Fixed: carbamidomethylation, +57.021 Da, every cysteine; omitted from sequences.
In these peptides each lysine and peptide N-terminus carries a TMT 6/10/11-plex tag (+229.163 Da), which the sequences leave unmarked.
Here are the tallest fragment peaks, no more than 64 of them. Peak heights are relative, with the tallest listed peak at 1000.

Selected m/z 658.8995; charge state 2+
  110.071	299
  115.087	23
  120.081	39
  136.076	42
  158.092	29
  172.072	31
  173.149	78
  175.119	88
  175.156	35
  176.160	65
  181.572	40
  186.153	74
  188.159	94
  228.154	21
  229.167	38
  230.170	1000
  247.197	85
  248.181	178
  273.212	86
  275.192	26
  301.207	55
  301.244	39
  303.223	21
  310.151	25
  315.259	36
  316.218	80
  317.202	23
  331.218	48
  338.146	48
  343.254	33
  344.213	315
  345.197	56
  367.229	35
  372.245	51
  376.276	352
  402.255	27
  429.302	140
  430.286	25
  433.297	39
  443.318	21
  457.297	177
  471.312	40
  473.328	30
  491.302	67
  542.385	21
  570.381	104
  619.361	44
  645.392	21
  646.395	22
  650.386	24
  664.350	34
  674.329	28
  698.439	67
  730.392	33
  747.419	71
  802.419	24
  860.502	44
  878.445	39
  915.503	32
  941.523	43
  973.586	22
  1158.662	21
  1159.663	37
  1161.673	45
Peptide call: NIIQQDK
Confidence: high
Elemental formula: C52[13C]8H103N13[15N]2O17; Mass error: -1.6 ppm; Intensity explained: 53%; Backbone bonds with an ion: 6 of 6; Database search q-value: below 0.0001; Source protein: Phosphatidylinositol 4-phosphate 3-kinase C2 domain-containing subunit alpha (Pik3c2a, Q61194); Location: 857-863; Protein's organism: Mus musculus; Observed mass: 1315.784 Da; Order taken from the database: none
Fragment annotation:
376.28 y1
491.30 y2
619.36 y3
747.42 y4
860.50 y5
973.59 y6
344.21 b1
457.30 b2
570.38 b3
698.44 b4
941.52 b6
730.39 y4-NH3
316.22 a1
429.30 a2
542.39 a3
650.39 parent-NH3++
230.17 tag ion

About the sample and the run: The sample derives from Mus musculus. Recorded for this sample: strain: C57BL/6J background; material: hippocampus; time: postnatal day 20; extract: total proteome (phospho-enrichment flow-through), high-pH reversed-phase fraction; tmt mix: 5 control and 5 Ndr1/2 double knockout hippocampi; fraction: high-pH fraction 4. Peptides were generated by digestion with trypsin. Spectra were recorded on Orbitrap Eclipse using HCD fragmentation.